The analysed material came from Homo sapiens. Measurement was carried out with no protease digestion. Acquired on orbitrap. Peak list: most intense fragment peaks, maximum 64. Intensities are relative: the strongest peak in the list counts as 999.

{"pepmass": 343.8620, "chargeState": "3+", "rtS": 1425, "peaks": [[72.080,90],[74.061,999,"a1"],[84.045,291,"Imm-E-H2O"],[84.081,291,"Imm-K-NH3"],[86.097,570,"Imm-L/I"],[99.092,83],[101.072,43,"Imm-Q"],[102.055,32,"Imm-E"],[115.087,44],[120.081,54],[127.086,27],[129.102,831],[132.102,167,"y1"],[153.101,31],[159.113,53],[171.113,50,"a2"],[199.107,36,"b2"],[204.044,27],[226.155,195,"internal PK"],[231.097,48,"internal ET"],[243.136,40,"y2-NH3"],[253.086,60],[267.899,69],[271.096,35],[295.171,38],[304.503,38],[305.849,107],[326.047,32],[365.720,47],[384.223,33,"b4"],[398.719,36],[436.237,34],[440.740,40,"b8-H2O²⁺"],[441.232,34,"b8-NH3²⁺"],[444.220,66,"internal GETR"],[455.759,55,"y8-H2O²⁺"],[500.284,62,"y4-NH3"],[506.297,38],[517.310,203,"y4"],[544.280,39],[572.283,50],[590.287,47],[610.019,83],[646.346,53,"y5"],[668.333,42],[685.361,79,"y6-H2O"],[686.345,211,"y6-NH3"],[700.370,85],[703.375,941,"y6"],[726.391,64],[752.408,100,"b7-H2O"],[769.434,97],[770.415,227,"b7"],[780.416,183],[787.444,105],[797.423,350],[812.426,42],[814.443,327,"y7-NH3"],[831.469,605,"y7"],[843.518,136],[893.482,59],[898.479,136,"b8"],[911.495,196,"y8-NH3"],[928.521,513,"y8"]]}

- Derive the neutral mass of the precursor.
  In daltons, 1028.564, from (m/z − 1.00728) × 3.

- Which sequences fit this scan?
  TPKGETRQL
Conf.: 99%
Other contenders: none in contention